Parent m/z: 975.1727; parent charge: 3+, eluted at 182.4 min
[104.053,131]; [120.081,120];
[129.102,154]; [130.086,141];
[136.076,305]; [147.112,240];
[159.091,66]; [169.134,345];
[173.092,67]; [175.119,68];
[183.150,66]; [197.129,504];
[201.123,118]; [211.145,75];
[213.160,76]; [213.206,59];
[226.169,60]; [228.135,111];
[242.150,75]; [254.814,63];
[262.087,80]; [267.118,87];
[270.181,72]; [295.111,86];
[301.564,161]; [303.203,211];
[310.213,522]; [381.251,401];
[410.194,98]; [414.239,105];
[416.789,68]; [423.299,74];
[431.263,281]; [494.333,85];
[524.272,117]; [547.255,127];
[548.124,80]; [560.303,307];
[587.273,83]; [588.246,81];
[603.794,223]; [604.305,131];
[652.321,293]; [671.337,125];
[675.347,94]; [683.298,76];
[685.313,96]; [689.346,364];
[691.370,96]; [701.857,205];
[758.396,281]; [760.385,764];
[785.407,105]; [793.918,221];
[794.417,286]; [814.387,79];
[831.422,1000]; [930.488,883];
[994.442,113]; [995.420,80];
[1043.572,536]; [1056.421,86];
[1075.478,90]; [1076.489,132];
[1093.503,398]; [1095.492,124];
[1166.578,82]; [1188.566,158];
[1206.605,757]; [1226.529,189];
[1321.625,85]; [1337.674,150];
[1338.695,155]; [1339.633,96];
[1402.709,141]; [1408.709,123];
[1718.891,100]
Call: ISTSMTMNGAVLPVLAMYIVAAEEQGVK
Certainty: confident, 99%
Theoretical neutral mass: 2922.4905 Da | Bonds covered: 15 of 27 | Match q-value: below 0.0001 | Protein match: methylmalonyl-CoA mutase (DPMN_058799, A0A9D4C2V9) | Precursor neutral mass: 2922.496 Da | Stretches of unproven order: I1-S2, T3-A10, L12-V14, M17-Y18, G26-V27
Annotation:
mz,ion
104.053,Imm-M
129.102,y1-H2O
130.086,y1-NH3
136.076,Imm-Y
147.112,y1
169.134,internal-PV-CO
183.150,internal-LP-CO
197.129,internal-PV
201.123,b2
211.145,internal-LP
213.160,internal-VL
228.135,internal-GAV
242.150,internal-VAA
267.118,internal-MY-CO
295.111,internal-MY
303.203,y3
310.213,internal-VLP
381.251,internal-AVLP
414.239,y4-NH3
423.299,internal-LPVL
431.263,y4
560.303,y5
671.337,y6-H2O
689.346,y6
760.385,y7
814.387,y8-NH3
831.422,y8
930.488,y9
994.442,b10
1043.572,y10
1076.489,b11-NH3
1093.503,b11
1188.566,b12-H2O
1337.674,y12
1402.709,b14
1408.709,y13

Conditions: Species sampled: Dreissena rostriformis bugensis. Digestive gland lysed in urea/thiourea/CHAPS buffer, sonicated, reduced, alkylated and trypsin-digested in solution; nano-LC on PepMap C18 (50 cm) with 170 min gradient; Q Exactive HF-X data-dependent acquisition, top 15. The digest was prepared with trypsin. The data come from Q Exactive HF-X.